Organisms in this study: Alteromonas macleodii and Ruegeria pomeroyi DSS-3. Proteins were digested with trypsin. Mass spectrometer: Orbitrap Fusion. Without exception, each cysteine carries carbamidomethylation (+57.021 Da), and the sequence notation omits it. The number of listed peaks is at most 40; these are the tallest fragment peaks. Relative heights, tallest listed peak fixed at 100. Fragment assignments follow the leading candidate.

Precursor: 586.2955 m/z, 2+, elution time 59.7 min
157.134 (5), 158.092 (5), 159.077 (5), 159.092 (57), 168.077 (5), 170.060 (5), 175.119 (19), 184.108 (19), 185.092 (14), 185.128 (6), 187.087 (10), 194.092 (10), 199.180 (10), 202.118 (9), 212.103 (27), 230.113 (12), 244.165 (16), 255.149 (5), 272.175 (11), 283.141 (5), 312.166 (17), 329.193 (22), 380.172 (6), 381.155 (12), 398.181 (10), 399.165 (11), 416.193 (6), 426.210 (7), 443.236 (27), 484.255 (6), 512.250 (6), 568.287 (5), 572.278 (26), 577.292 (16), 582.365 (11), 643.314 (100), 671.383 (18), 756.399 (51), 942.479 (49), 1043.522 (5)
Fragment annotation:
ion	m/z
int IA-CO	157.134
y1-NH3	158.092
imm. W	159.092
y1	175.119
int IA	185.128
a2	202.118
b2-H2O	212.103
b2	230.113
y3-NH3	312.166
y3	329.193
b3-H2O	398.181
b3-NH3	399.165
b3	416.193
y4-NH3	426.210
y4	443.236
b4-NH3	512.250
y5	572.278
precursor-H2O(2+)	577.292
y6	643.314
y7	756.399
y8	942.479
y9	1043.522
Proposed sequence: QTWIAENPGR
Confidence: near certain, 99%
Modifications: none
Error: -1.5 ppm
Explained intensity: 74%
Cleavages seen: 8 of 9
Species: Ruegeria pomeroyi
Neutral mass: 1170.576 Da